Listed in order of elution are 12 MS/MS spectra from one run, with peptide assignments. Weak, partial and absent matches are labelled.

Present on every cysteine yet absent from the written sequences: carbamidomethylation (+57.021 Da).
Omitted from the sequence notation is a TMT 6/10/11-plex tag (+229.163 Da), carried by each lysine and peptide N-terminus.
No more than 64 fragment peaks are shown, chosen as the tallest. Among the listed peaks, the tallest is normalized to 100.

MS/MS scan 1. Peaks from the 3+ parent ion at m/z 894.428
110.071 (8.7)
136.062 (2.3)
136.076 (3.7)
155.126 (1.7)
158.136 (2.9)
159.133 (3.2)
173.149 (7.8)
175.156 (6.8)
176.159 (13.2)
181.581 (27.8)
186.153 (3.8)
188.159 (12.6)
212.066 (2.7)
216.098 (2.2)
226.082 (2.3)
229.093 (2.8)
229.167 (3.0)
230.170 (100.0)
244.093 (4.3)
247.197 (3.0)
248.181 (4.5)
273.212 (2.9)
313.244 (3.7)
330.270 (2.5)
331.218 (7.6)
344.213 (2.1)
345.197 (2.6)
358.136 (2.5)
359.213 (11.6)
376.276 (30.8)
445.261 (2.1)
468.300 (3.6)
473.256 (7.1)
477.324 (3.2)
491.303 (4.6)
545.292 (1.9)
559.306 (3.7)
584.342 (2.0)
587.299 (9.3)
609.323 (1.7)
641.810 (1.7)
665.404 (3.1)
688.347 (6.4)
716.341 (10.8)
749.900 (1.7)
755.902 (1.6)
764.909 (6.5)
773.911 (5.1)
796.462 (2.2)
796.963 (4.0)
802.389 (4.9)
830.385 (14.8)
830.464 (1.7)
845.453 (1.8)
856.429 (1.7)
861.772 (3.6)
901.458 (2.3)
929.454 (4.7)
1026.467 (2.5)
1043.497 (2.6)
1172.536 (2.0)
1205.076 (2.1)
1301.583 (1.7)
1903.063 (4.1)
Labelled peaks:
mz,ion
376.28,y1 +K
491.30,y2 +D
468.30,y4++ +SK
359.21,b1 +E
473.26,b2 +N
587.30,b3 +N
716.34,b4 +E
830.39,b5 +N
929.45,b6 +V
1043.50,b7 +N
1172.54,b8 +E
1301.58,b9 +E
584.34,y6-H3PO4++
1026.47,b7-NH3
331.22,a1
445.26,a2
559.31,a3
688.35,a4
802.39,a5
901.46,a6
358.14,int NNE
136.08,Y immonium
230.17,intact tag
Ranking: {"ENNENVNEENYS[+79.9663]SKDK via the M+1 peak": "more likely than not, 80%", "ENNENVNEENY[+79.9663]SSKDK via the M+1 peak": "less likely, 10%", "ENNENVNEENYSS[+79.9663]KDK via the M+1 peak": "less likely, 5%"}

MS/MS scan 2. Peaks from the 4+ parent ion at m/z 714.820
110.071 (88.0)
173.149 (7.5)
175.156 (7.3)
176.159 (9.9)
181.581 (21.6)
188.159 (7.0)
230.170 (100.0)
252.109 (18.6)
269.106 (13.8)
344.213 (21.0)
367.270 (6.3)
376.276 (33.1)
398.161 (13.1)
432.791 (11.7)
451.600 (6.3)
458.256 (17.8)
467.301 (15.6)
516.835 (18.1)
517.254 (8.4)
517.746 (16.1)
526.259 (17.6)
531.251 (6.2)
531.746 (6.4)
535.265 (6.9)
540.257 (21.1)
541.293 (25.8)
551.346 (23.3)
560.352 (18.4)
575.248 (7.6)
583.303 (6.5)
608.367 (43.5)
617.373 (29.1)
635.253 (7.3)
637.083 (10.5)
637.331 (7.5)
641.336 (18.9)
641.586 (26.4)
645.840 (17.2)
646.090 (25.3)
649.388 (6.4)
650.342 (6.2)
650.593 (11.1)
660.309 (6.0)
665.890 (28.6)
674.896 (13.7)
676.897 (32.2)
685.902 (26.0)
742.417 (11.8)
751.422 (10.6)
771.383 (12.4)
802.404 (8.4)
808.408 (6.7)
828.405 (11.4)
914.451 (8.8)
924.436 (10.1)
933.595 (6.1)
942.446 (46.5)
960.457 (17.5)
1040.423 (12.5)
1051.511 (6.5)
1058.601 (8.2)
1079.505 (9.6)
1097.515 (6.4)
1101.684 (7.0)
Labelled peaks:
mz,ion
376.28,y1 +K
367.27,y2++ +K
432.79,y3++ +M
344.21,b1 +N
458.26,b2 +N
1040.42,b7
933.60,y4-H3PO4
467.30,y4-H3PO4++
516.84,y5-H3PO4++
541.29,b3-H3PO4
771.38,b5-H3PO4
828.41,b6-H3PO4
942.45,b7-H3PO4
1079.51,b8-H3PO4
540.26,b8-H3PO4++
110.07,H immonium
230.17,intact tag
Ranking: {"NNT[+79.9663]TEGNHMHNS[+79.9663]VS[+79.9663]MKK": "highly likely, 85%", "NNTT[+79.9663]EGNHMHNS[+79.9663]VS[+79.9663]MKK": "less likely, 10%"}
Modifications: phosphorylation on T3, phosphorylation on S12 and phosphorylation on S14 | Calculated monoisotopic mass: 2855.2507 Da | Explained intensity: 42% | Order not shown by the fragments: T3-N7, H8-S14

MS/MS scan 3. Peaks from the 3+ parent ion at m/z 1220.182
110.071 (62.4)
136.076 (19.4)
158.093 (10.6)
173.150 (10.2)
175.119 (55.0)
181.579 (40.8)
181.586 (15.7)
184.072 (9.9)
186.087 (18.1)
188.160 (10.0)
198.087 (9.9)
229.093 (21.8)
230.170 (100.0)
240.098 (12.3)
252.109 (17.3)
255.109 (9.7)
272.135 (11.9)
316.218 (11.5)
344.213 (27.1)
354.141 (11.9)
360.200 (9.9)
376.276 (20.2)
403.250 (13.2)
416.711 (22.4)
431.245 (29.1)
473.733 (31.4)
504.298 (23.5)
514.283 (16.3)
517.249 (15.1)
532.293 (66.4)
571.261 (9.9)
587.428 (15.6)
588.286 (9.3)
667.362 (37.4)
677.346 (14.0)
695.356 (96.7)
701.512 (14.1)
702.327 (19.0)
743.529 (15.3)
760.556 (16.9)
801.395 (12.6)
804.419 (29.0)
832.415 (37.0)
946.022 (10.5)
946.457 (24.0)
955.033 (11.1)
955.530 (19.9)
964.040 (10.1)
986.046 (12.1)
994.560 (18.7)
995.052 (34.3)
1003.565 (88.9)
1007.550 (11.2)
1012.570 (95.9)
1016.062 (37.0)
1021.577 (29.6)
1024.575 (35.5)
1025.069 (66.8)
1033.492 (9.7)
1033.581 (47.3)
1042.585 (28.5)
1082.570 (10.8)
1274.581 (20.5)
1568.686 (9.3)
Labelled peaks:
mz,ion
175.12,y1 +R
360.20,y3 +AN
588.29,y5 +NN
702.33,y6 +N
801.40,y7 +V
1274.58,y12
1568.69,y14 +MY
344.21,b1 +N
431.25,b2 +S
532.29,b3 +T
695.36,b4 +Y
832.42,b5 +H
416.71,b5++
946.46,b6 +N
473.73,b6++
1033.49,b7 +S
517.25,b7++
158.09,y1-NH3
272.14,y2-NH3
571.26,y5-NH3
514.28,b3-H2O
677.35,b4-H2O
316.22,a1
403.25,a2
504.30,a3
667.36,a4
804.42,a5
186.09,int NA
229.09,int NN
252.11,int HN
110.07,H immonium
136.08,Y immonium
230.17,intact tag
Ranking: {"NSTYHNSTS[+79.9663]NM[+15.9949]NINADMYGSTNNVNNNANR via the M+1 peak": "about even, 50%", "NSTYHNST[+79.9663]SNM[+15.9949]NINADMYGSTNNVNNNANR via the M+1 peak": "less likely, 30%"}

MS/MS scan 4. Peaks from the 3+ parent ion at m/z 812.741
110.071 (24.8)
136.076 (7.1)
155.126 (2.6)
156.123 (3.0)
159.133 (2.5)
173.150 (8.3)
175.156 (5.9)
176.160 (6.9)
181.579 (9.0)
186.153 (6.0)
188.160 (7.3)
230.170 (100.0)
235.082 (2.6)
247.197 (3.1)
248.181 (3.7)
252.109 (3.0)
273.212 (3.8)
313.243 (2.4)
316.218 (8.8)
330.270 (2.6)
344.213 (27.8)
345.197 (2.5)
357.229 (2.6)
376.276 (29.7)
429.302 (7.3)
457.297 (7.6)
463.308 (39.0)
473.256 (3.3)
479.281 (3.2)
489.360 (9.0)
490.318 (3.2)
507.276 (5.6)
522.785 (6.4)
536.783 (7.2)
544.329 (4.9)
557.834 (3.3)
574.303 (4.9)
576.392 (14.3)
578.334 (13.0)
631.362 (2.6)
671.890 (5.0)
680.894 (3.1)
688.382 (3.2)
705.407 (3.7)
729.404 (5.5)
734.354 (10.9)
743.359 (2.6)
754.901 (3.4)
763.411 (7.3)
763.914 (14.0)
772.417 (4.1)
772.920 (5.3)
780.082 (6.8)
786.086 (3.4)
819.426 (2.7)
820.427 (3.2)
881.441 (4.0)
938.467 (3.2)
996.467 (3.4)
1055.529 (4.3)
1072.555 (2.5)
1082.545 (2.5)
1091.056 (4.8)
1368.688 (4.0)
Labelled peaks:
mz,ion
376.28,y1 +K
463.31,y2 +S
344.21,b1 +N
457.30,b2 +I
544.33,b3 +S
631.36,b4 +S
688.38,b5 +G
557.83,b7-H3PO4++
671.89,b9-H3PO4++
729.40,b10-H3PO4++
772.92,b11-H3PO4++
316.22,a1
429.30,a2
230.17,intact tag
Ranking: {"NISSGKS[+79.9663]IDDSTDNSK via the M+1 peak": "about even, 55%"}

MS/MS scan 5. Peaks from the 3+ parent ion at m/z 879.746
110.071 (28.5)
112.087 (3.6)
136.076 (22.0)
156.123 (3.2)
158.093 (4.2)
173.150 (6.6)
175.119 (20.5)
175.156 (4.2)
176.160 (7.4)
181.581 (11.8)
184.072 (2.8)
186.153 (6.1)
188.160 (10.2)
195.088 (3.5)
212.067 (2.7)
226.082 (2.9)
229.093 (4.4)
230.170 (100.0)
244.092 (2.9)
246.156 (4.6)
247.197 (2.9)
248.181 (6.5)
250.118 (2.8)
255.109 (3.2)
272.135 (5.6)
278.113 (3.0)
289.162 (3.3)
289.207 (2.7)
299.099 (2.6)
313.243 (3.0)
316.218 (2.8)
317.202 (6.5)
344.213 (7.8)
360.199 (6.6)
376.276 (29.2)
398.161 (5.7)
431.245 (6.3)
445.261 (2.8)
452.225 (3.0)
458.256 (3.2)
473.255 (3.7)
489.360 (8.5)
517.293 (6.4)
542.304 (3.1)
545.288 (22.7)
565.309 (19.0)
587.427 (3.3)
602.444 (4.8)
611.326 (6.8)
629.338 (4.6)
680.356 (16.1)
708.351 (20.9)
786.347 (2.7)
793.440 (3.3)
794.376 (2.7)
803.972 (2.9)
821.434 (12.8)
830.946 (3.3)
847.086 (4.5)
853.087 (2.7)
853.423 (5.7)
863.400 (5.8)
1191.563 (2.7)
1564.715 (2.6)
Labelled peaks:
mz,ion
175.12,y1 +R
289.16,y2 +N
452.23,y3 +Y
565.31,y4 +L
794.38,y6 +ND
317.20,b1 +S
431.25,b2 +N
545.29,b3 +N
708.35,b4 +Y
821.43,b5 +I
158.09,y1-NH3
272.14,y2-NH3
863.40,y7-H3PO4
289.21,a1
517.29,a3
680.36,a4
793.44,a5
110.07,H immonium
112.09,R-NH3 immonium
136.08,Y immonium
230.17,intact tag
Ranking: {"SNNYIHGNNYIRS[+79.9663]NDLYNR via the M+1 peak": "highly likely, 90%", "SNNYIHGNNY[+79.9663]IRSNDLYNR via the M+1 peak": "less likely, 5%"}
Modifications: phosphorylation on S13 | Calculated monoisotopic mass: 2635.2132 Da | Explained intensity: 59% | Order not shown by the fragments: H6-S13, N14-D15

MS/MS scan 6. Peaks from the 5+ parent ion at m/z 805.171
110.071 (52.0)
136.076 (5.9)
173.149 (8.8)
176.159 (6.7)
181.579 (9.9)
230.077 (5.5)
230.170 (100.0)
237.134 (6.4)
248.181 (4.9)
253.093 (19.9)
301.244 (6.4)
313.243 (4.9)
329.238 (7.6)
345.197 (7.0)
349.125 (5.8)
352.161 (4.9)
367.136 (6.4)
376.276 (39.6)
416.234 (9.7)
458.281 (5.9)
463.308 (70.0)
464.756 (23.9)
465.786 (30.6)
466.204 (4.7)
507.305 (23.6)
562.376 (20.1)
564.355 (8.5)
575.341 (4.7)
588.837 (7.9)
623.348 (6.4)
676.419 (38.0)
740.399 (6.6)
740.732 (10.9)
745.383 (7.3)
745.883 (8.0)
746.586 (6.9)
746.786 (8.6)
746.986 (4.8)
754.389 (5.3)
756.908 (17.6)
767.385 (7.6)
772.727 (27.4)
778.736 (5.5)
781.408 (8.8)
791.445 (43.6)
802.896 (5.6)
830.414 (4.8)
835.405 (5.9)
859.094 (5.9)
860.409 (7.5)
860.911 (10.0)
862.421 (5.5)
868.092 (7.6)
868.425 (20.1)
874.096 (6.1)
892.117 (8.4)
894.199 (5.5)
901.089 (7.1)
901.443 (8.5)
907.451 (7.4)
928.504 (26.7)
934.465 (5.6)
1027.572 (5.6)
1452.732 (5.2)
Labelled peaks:
mz,ion
376.28,y1 +K
463.31,y2 +S
562.38,y3 +V
676.42,y4 +N
791.45,y5 +D
928.50,y6 +H
464.76,y6++
1027.57,y7 +V
329.24,b1 +V
458.28,b2 +E
465.79,b4++ +KD
507.31,b5-H3PO4++
588.84,b6-H3PO4++
301.24,a1
230.08,int DN
237.13,int VH
253.09,int HD
352.16,int VHD
367.14,int HDN
466.20,int VHDN
110.07,H immonium
136.08,Y immonium
230.17,intact tag
Ranking: {"VEKDT[+79.9663]YS[+79.9663]EDDDNNKS[+79.9663]NNVVHDNVSK": "highly likely, 85%", "VEKDT[+79.9663]Y[+79.9663]S[+79.9663]EDDDNNKSNNVVHDNVSK": "less likely, 5%", "VEKDT[+79.9663]Y[+79.9663]SEDDDNNKS[+79.9663]NNVVHDNVSK": "less likely, 5%"}
Modifications: phosphorylation on T5, phosphorylation on S7 and phosphorylation on S15 | Calculated monoisotopic mass: 4020.8204 Da | Explained intensity: 63% | Order not shown by the fragments: K3-D4, T5-V18

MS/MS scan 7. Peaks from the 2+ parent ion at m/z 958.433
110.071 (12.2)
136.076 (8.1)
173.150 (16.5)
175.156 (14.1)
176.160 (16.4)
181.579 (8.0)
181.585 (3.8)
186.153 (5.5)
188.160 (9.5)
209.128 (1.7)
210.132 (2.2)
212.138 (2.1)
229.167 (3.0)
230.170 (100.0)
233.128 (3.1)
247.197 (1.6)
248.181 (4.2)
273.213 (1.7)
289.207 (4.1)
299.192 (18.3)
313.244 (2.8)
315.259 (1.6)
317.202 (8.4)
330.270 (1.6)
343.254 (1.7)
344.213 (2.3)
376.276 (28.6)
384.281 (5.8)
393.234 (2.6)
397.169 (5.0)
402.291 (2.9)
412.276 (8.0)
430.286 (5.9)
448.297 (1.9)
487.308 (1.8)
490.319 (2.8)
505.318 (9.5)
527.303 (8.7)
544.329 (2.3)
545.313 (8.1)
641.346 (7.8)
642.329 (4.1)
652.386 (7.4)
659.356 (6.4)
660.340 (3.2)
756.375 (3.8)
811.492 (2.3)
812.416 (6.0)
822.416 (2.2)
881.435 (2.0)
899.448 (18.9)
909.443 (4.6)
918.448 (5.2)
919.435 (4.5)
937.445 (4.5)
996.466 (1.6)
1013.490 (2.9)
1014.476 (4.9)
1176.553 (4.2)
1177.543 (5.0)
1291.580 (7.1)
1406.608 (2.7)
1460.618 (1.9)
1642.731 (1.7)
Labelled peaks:
mz,ion
376.28,y1 +K
505.32,y2 +E
652.39,y3 +F
812.42,y4 +C
899.45,y5 +S
1013.49,y6 +N
1176.55,y7 +Y
1291.58,y8 +D
1406.61,y9 +N[+0.9840]
397.17,b1 +S[+79.9663]
487.31,y2-H2O
881.44,y5-H2O
996.47,y6-NH3
412.28,b2-H3PO4
527.30,b3-H3PO4
642.33,b4-H3PO4
919.44,b6-H3PO4
909.44,parent-H3PO4++
136.08,Y immonium
230.17,intact tag
Ranking: {"S[+79.9663]LN[+0.9840]DYNSCFEK": "highly likely, 90%"}
Modifications: phosphorylation on S1 and deamidation on N3 | Calculated monoisotopic mass: 1914.8476 Da | Explained intensity: 51% | Order not shown by the fragments: none

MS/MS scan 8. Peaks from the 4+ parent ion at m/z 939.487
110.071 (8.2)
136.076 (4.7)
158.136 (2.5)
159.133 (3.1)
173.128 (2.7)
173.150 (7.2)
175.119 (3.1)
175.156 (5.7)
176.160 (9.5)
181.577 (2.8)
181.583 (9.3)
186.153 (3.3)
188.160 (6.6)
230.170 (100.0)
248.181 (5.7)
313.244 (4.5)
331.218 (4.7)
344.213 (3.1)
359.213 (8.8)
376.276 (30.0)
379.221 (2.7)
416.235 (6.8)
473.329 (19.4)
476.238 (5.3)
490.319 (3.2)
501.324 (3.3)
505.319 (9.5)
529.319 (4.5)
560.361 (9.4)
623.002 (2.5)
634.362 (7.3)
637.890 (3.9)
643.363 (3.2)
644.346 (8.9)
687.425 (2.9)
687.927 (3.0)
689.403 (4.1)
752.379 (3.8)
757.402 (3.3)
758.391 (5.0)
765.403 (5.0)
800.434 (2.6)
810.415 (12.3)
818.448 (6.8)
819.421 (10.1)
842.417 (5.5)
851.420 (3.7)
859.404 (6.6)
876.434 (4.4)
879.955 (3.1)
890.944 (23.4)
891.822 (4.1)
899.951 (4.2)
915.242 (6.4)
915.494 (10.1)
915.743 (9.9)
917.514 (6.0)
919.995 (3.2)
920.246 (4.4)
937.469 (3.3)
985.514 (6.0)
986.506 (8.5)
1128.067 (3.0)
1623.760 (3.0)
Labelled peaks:
mz,ion
376.28,y1 +K
473.33,y2 +P
560.36,y3 +S
689.40,y4 +E
818.45,y5 +E
917.51,y6 +V
637.89,y7++ +K
687.43,y8++ +V
359.21,b1 +E
416.24,b2 +G
529.32,b3 +L
643.36,b4 +N
757.40,b5 +N
985.51,b7 +IN[+0.9840]
800.43,y5-H2O
331.22,a1
501.32,a3
230.17,intact tag
687.93,y8++ 13C
Ranking: {"EGLNNIN[+0.9840]GEKNDDNNS[+79.9663]IVKVEESPK via the M+1 peak": "about even, 50%", "EGLN[+0.9840]NINGEKNDDNNS[+79.9663]IVKVEESPK via the M+1 peak": "less likely, 25%", "EGLNN[+0.9840]INGEKNDDNNS[+79.9663]IVKVEESPK via the M+1 peak": "less likely, 15%"}

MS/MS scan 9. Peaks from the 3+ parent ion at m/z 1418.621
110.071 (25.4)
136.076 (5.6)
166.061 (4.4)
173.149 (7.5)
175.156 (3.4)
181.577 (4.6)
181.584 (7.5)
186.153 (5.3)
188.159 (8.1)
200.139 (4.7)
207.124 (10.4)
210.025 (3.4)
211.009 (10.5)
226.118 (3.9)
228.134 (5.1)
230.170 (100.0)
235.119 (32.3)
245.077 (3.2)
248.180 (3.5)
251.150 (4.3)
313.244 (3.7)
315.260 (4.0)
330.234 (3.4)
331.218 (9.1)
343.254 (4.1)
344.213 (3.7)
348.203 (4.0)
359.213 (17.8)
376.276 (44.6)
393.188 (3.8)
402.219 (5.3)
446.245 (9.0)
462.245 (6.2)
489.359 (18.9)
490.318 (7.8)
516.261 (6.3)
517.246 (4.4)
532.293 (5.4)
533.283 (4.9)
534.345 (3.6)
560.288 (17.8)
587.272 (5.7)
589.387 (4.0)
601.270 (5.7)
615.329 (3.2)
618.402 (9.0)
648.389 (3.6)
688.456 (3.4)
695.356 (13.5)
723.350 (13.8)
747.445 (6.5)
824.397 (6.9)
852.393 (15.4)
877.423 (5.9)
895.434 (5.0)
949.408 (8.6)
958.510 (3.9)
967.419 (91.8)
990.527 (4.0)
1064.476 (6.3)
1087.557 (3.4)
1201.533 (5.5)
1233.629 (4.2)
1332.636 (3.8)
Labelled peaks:
mz,ion
376.28,y1 +K
534.35,y3 +AS
648.39,y4 +N
343.25,b1 +I
958.51,b7
1087.56,b8 +E
1332.64,b10 +MN
315.26,a1
110.07,H immonium
136.08,Y immonium
230.17,intact tag
Ranking: {"IN[+0.9840]GTNIDEMNHIENQLNS[+79.9663]S[+79.9663]NNQLNDDNYNASK via the M+1 peak": "about even, 50%"}

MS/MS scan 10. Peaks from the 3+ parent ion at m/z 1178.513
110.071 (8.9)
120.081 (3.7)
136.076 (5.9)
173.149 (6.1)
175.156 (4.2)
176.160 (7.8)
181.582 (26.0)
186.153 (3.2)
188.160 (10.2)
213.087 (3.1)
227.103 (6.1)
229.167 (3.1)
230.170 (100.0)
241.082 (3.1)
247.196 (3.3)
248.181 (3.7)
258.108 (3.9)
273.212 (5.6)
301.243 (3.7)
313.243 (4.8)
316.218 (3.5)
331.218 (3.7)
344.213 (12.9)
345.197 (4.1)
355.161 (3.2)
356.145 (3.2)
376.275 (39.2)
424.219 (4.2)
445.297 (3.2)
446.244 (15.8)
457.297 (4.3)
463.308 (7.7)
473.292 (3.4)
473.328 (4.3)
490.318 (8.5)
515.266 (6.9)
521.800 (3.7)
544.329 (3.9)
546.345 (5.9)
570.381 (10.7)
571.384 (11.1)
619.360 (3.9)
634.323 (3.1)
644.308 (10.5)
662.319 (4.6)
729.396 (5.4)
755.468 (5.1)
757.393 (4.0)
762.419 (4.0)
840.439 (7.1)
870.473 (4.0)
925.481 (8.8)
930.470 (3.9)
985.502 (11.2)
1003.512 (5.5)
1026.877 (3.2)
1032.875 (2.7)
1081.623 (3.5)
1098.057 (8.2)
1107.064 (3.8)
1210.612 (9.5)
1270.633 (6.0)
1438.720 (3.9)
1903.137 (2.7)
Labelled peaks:
mz,ion
376.28,y1 +K
490.32,y2 +N
619.36,y3 +E
344.21,b1 +N
457.30,b2 +L
544.33,b3 +S
930.47,b6 +QEE
473.29,y2-NH3
316.22,a1
230.17,intact tag
Ranking: {"NLSQEENKNS[+79.9663]NMS[+79.9663]LLLS[+79.9663]S[+79.9663]M[+15.9949]ENK": "about even, 45%", "NLSQEENKNS[+79.9663]NM[+15.9949]S[+79.9663]LLLS[+79.9663]S[+79.9663]MENK": "less likely, 35%"}

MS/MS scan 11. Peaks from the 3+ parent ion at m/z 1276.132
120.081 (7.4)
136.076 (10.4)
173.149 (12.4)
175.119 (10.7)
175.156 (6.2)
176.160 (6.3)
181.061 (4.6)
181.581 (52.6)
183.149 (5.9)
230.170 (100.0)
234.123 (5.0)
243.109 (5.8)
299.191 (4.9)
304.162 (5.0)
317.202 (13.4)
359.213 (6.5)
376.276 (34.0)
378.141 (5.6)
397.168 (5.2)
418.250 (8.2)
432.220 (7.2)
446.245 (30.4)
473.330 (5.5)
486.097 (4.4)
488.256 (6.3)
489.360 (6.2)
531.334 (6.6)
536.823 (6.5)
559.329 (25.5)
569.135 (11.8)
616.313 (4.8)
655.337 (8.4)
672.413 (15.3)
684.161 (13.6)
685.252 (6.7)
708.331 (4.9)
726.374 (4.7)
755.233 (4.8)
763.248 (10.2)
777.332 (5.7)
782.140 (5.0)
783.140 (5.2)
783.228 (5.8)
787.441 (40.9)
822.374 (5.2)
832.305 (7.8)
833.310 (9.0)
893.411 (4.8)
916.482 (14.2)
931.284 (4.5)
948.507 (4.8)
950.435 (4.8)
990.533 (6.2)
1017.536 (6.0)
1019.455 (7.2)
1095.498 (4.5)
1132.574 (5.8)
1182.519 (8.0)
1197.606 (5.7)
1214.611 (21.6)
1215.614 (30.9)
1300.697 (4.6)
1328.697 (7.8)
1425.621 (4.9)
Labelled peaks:
mz,ion
175.12,y1 +R
304.16,y2 +E
432.22,y3 +Q
708.33,y5 +FE
822.37,y6 +N
893.41,y7 +A
950.44,y8 +G
397.17,b1 +S[+79.9663]
1019.46,y9-H3PO4
1182.52,y10-H3PO4
655.34,b4-H3PO4
726.37,b5-H3PO4
120.08,F immonium
136.08,Y immonium
230.17,intact tag
Ranking: {"S[+79.9663]QNNAS[+79.9663]GENFSQM[+15.9949]NFY[+79.9663]NQYS[+79.9663]GANFEQER": "less likely, 35%", "S[+79.9663]QNNASGENFS[+79.9663]QM[+15.9949]NFY[+79.9663]NQYS[+79.9663]GANFEQER": "less likely, 25%", "S[+79.9663]QNNAS[+79.9663]GENFS[+79.9663]QM[+15.9949]NFYNQYS[+79.9663]GANFEQER": "less likely, 20%"}

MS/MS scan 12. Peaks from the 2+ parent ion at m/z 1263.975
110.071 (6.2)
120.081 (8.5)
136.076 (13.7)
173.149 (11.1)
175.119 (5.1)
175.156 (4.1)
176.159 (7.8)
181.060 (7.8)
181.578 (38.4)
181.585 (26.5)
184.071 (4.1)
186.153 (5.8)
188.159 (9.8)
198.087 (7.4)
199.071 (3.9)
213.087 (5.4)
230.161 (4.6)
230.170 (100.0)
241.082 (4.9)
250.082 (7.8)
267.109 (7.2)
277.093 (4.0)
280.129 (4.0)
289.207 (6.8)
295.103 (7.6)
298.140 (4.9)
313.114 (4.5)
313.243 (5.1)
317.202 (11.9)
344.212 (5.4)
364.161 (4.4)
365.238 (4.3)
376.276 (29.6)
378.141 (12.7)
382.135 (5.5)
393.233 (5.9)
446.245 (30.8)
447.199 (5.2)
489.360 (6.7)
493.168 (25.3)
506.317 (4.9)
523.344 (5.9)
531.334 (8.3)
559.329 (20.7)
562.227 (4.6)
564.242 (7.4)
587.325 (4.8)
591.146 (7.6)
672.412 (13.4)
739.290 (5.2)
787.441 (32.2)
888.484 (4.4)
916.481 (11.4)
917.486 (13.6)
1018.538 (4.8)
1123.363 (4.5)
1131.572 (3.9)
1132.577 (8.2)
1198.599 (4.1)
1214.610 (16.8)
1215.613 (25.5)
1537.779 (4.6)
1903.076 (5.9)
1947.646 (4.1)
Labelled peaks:
mz,ion
317.20,b1 +S
446.25,b2 +E
559.33,b3 +L
672.41,b4 +L
787.44,b5 +D
916.48,b6 +E
1131.57,b8 +TN
1214.61,b9-H3PO4
289.21,a1
531.33,a3
888.48,a6
230.17,intact tag
Ranking: {"SELLDETNT[+79.9663]IPT[+79.9663]S[+79.9663]NT[+79.9663]DVE": "about even, 40%", "SELLDET[+79.9663]NTIPT[+79.9663]S[+79.9663]NT[+79.9663]DVE": "less likely, 35%"}

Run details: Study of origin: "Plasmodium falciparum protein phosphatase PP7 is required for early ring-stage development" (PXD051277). Sample source (organism): Plasmodium falciparum 3D7. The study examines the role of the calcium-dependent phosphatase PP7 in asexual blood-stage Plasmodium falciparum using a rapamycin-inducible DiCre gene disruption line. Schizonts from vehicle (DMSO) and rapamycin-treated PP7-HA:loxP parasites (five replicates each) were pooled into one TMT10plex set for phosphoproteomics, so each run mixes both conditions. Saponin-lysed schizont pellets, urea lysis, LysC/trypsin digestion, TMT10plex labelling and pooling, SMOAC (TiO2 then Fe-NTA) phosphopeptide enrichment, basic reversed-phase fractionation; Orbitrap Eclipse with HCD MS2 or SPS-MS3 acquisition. Recorded for this sample: strain: 3D7 DiCre PP7-HA:loxP; material: schizonts (saponin-lysed parasite pellet); medium: RPMI 1640 with Albumax II in human erythrocytes; extract: SMOAC phosphopeptide enrichment, basic reversed-phase fractionation; tmt channels: vehicle (DMSO) vs rapamycin-induced PP7 disruption, 5 each; fraction: fraction 4. Protease: trypsin. Fragmentation was carried out by HCD, with Orbitrap Eclipse as the instrument.